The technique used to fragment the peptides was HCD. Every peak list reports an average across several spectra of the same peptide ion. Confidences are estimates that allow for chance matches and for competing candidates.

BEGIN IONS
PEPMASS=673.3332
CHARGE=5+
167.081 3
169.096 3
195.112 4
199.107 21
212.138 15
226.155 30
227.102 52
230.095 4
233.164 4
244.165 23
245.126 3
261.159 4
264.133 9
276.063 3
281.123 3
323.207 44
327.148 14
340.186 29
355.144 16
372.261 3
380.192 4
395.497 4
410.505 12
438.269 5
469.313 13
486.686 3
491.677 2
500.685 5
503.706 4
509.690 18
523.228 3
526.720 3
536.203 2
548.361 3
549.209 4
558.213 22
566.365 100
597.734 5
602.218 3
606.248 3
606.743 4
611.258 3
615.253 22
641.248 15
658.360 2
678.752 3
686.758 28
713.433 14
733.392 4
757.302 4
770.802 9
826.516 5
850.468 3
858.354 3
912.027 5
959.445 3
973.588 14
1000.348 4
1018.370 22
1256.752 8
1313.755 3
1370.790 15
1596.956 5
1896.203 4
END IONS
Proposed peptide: S[+27.9949]C[+57.0215]DKTHTC[+57.0215]PPC[+57.0215]PAPELLGGPSVFLFPPKPK
Confidence: 0.80
Also possible: SC[+57.0215]DKT[+27.9949]HTC[+57.0215]PPC[+57.0215]PAPELLGGPSVFLFPPKPK 0.15
Localization is not certain.
Assignments for the leading candidate:
m/z 169.096: internal-PA
m/z 195.112: internal-PP
m/z 199.107: internal-PE-CO
m/z 226.155: y2-H2O
m/z 227.102: internal-PE
m/z 233.164: internal-FL-CO
m/z 244.165: y2
m/z 245.126: internal-FP
m/z 261.159: internal-FL
m/z 276.063: b2
m/z 323.207: internal-PPK
m/z 340.186: internal-PEL
m/z 355.144: internal-C[+57.0215]PP
m/z 372.261: y3
m/z 469.313: y4
m/z 500.685: b8-H2O++
m/z 509.690: b8++
m/z 523.228: internal-PPC[+57.0215]PA
m/z 549.209: b9-H2O++
m/z 558.213: b9++
m/z 566.365: y5
m/z 597.734: b10-H2O++
m/z 602.218: b5-H2O
m/z 606.743: b10++
m/z 686.758: b11++
m/z 713.433: y6
m/z 757.302: b6
m/z 770.802: b13++
m/z 826.516: y7
m/z 858.354: b7
m/z 912.027: y17++
m/z 973.588: y8
m/z 1000.348: b8-H2O
m/z 1018.370: b8
m/z 1256.752: y11
m/z 1313.755: y12
m/z 1370.790: y13
m/z 1596.956: y15